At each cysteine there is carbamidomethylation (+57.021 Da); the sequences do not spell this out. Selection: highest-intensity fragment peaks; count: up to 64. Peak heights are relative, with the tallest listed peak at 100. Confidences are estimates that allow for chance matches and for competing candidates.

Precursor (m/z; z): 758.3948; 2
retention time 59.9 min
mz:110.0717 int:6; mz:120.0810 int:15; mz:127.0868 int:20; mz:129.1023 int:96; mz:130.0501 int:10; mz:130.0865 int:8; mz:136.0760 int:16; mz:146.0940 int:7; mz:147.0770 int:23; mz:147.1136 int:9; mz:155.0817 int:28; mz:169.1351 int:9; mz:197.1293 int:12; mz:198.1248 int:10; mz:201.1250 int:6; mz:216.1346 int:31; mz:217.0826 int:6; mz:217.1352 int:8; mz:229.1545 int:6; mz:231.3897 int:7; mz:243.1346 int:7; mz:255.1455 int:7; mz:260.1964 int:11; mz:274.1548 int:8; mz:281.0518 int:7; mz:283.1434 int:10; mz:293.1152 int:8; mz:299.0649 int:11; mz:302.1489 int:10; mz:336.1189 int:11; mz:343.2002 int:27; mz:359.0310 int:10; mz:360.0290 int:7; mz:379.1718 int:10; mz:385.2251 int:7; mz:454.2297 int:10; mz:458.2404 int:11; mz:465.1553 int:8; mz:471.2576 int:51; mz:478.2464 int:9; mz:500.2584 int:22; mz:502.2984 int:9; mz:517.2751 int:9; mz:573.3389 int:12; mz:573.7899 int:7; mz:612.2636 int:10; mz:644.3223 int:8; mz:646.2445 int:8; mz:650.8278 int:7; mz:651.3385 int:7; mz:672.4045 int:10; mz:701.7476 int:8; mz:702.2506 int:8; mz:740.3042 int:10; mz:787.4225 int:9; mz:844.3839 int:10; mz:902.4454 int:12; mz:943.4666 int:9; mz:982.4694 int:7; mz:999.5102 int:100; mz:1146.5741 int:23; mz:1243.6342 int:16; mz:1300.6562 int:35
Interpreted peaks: 147.1136 = y1 | 260.1964 = y2 | 502.2984 = y4 | 573.3389 = y5 | 672.4045 = y6 | 787.4225 = y7 | 902.4454 = y8 | 999.5102 = y9 | 500.2584 = y9++ | 1146.5741 = y10 | 573.7899 = y10++ | 1243.6342 = y11 | 1300.6562 = y12 | 650.8278 = y12++ | 216.1346 = b2 | 517.2751 = b5 | 844.3839 = b8 | 943.4666 = b9 | 129.1023 = y1-H2O | 130.0865 = y1-NH3 | 982.4694 = y9-NH3 | 198.1248 = b2-H2O | 255.1455 = b3-H2O | 127.0868 = internal GP-CO | 155.0817 = internal GP | 302.1489 = internal GPF | 612.2636 = internal PDDVAN | 120.0810 = F immonium | 217.1352 = b2 isotope
Leading candidate: SKGPFPDDVANQLK
How sure: very strong
Competing matches: none in contention
Monoisotopic mass: 1514.7729 Da | Intensity explained: 60% | Bonds covered: 11 of 13 | Measured neutral mass: 1514.775 Da | Specificity: one end was not made by the enzyme

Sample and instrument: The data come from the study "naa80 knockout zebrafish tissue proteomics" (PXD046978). Biological source: Danio rerio. Recorded for this sample: material: gut; genotype: wild type. The peptides come from proteins digested with trypsin. The fragmentation method was HCD, and the measurements were made on Orbitrap Exploris 480.